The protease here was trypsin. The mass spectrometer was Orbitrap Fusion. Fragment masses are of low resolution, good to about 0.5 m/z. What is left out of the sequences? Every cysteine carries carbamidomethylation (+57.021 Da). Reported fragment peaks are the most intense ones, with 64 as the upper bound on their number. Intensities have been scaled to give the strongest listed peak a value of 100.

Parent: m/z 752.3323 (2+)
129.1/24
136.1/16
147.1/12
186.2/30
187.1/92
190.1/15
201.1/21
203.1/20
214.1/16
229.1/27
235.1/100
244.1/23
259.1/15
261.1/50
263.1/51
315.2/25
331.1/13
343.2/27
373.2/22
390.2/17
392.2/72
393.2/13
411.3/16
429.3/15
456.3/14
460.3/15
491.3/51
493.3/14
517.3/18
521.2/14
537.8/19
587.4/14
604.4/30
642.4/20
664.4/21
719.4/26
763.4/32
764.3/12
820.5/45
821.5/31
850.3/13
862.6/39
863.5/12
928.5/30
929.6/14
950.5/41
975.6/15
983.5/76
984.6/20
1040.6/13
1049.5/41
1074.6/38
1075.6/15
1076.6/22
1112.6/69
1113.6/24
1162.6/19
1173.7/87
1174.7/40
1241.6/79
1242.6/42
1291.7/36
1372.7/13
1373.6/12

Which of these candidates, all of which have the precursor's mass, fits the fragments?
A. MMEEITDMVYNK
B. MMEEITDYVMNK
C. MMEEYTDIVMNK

C (MMEEYTDIVMNK). b and y ion matches: 10 for A, 11 for B and 13 for C.

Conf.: confident
Interpreted peaks: 129.1: y1-H2O+ | 136.1: Y immonium | 147.1: y1+ | 235.1: a2+ | 244.1: y2-NH3+ | 261.1: y2+ | 263.1: b2+ | 392.2: y3+ or b3+ | 491.3: y4+ | 493.3: a4+ | 521.2: b4+ | 587.4: y5-NH3+ | 604.4: y5+ | 719.4: y6+ | 820.5: y7+ | 983.5: y8+ | 984.6: y8+ 13C | 1112.6: y9+ | 1113.6: y9+ 13C | 1241.6: y10+ | 1242.6: y10+ 13C | 1372.7: y11+ | 1373.6: y11+ 13C